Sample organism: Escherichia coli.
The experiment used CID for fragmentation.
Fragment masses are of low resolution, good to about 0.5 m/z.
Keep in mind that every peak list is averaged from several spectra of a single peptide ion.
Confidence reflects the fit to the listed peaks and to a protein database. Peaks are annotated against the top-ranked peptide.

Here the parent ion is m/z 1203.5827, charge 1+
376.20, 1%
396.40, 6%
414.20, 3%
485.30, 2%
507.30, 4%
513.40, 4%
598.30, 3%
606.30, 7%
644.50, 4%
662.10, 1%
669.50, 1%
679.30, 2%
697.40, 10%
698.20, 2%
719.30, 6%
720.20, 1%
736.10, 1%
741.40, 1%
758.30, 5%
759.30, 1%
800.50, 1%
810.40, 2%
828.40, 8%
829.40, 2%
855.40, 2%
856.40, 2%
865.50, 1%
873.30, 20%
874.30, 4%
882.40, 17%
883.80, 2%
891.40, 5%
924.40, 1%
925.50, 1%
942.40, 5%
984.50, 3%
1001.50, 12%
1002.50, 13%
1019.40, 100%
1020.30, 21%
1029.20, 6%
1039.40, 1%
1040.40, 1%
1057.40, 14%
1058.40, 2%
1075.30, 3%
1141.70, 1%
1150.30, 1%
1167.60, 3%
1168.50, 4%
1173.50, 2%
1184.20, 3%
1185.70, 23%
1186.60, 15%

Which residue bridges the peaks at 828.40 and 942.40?
Difference 114.00, in line with asparagine (N) (residue mass 114.04).

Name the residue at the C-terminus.
K (lysine).

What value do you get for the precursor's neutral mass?
In daltons, 1202.575, from (m/z − 1.00728) × 1.

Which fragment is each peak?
{"606.30": "y5", "882.40": "y7", "1019.40": "y8", "598.30": "b5", "697.40": "b6", "828.40": "b7", "942.40": "b8", "1057.40": "b9", "1001.50": "y8-H2O", "1002.50": "y8-NH3", "679.30": "b6-H2O", "1185.70": "parent-H2O", "829.40": "b7 13C", "1020.30": "y8 13C", "1058.40": "b9 13C"}

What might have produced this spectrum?
SPHYIVMNDK
Match confidence: almost certain
Not ruled out: none close